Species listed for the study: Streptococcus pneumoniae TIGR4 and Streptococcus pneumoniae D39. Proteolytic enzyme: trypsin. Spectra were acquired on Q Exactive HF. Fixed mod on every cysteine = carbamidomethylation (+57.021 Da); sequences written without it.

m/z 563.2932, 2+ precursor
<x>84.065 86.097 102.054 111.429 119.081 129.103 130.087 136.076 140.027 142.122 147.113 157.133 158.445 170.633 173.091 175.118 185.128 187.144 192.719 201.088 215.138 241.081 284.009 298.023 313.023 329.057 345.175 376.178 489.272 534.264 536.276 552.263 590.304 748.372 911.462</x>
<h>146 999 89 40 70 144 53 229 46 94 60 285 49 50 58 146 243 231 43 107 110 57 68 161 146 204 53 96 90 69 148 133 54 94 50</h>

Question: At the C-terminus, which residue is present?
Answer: K (lysine).

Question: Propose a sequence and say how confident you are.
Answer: ITYSATLNDK [0.99]

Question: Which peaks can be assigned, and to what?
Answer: 86.097 [immonium L/I] | 187.144 [a(2)] | 136.076 [immonium Y] | 536.276 [b(5)] | 129.103 [y(1)-H2O] | 215.138 [b(2)] | 376.178 [y(3)] | 748.372 [y(7)] | 489.272 [y(4)] | 147.113 [y(1)] | 173.091 [int(AT)] | 590.304 [y(5)] | 130.087 [y(1)-NH3] | 911.462 [y(8)]

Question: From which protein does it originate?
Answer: Cell wall surface anchor family protein (SP_0463, A0A0H2UNM7, Streptococcus pneumoniae), residues 300 to 309.

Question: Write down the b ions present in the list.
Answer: b2 and b5.